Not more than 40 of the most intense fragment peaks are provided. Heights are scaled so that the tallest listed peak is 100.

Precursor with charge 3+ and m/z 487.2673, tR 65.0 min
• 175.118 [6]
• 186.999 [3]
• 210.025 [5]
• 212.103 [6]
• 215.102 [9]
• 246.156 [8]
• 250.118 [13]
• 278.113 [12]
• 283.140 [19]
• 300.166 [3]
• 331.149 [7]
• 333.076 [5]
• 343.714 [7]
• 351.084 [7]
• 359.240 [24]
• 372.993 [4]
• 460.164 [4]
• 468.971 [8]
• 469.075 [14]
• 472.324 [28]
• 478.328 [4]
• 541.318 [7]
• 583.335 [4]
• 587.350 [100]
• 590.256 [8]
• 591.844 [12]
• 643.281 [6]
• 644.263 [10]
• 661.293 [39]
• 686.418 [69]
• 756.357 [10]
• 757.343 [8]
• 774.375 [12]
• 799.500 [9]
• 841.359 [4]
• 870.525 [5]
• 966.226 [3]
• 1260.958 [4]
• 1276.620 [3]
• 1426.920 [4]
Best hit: NYTPNALVDLIAR [0.99]
Mods: none
Chemical formula: C65H106N18O20
Calculated monoisotopic mass: 1458.7831 Da
Precursor error: -2.1 ppm
Intensity explained: 81%
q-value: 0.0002
From protein: Elongator complex protein 3 (elp3, O14023)
Position in protein: 336-348
Species: Schizosaccharomyces pombe
Measured neutral mass: 1458.780 Da
Residues whose order the peaks leave open: N1-Y2, P4-N5
Fragment ions:
m/z 587.350: y5
m/z 686.418: y6
m/z 661.293: b6
m/z 472.324: y4
m/z 359.240: y3
m/z 283.140: int PNA
m/z 250.118: a2
m/z 278.113: b2
m/z 774.375: b7
m/z 591.844: y11^2
m/z 644.263: b6-NH3
m/z 799.500: y7
m/z 215.102: int VD
m/z 246.156: y2
m/z 757.343: b7-NH3
m/z 590.256: b5
m/z 343.714: y6^2
m/z 541.318: y10^2
m/z 212.103: int PN
m/z 643.281: b6-H2O
m/z 175.118: y1
m/z 583.335: y11-NH3^2

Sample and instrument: This sample is of Schizosaccharomyces pombe origin. Recorded for this sample: strain: h- cwf28-TAP::KanMX4; genotype: Cwf28 C-terminally TAP-tagged; material: tandem affinity purification eluate from cells; treatment: bait: Cwf28-TAP; medium: YE + 5S, 32 °C; extract: tandem affinity purification, tryptic digest. Proteins were cut into peptides with trypsin. Fragmentation was carried out by HCD, with LTQ Orbitrap Elite as the instrument.